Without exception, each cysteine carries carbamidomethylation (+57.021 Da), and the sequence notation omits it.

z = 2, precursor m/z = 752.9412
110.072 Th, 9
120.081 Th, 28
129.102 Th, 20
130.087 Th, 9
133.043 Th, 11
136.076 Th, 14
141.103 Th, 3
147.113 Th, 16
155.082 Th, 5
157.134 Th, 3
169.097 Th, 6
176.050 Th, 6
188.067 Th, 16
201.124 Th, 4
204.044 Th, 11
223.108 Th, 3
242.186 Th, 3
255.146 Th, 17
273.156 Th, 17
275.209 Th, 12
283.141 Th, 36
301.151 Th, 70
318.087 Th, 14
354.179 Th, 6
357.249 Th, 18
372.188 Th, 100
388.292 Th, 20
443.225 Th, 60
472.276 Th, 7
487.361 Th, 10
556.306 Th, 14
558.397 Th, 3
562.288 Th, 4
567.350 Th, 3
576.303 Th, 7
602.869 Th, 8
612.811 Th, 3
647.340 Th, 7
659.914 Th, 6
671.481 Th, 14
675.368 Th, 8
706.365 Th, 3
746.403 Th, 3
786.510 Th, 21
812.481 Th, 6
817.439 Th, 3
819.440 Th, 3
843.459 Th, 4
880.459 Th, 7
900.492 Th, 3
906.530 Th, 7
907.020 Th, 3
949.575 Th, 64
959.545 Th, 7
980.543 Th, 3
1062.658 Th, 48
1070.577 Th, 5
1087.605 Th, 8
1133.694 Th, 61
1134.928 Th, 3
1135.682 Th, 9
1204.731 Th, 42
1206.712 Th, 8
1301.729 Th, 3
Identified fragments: 129.102 [y1-H2O]; 130.087 [y1-NH3]; 136.076 [imm. Y]; 147.113 [y1]; 188.067 [b2]; 201.124 [internal-SL]; 242.186 [internal-LK]; 273.156 [a3]; 275.209 [y2]; 283.141 [b3-H2O]; 301.151 [b3]; 354.179 [b4-H2O]; 372.188 [b4]; 388.292 [y3]; 443.225 [b5]; 487.361 [y4]; 556.306 [b6]; 558.397 [y5]; 567.350 [y10²⁺]; 602.869 [y11²⁺]; 671.481 [y6]; 786.510 [y7]; 949.575 [y8]; 1062.658 [y9]; 1133.694 [y10]; 1204.731 [y11]
Possible sequences:
* [+43.0058]-GSLAALYDLAVLKK, very strong, 99%
Mods: carbamylation on the N-terminus
Elemental formula: C69H117N17O20
Theoretical neutral mass: 1503.8661 Da
Precursor error: +1.2 ppm
Bonds covered: 12 of 13
From protein: Nuclear factor related to kappa-B-binding protein (NFRKB, Q6P4R8)
Residues: 297-310
Taxon: Homo sapiens

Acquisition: Organism(s): Homo sapiens. Recorded for this sample: strain: U2OS; treatment: untreated; time: 0 h; extract: His10-SUMO-2 conjugate purification (denaturing). The digestion used trypsin. Fragmentation by HCD.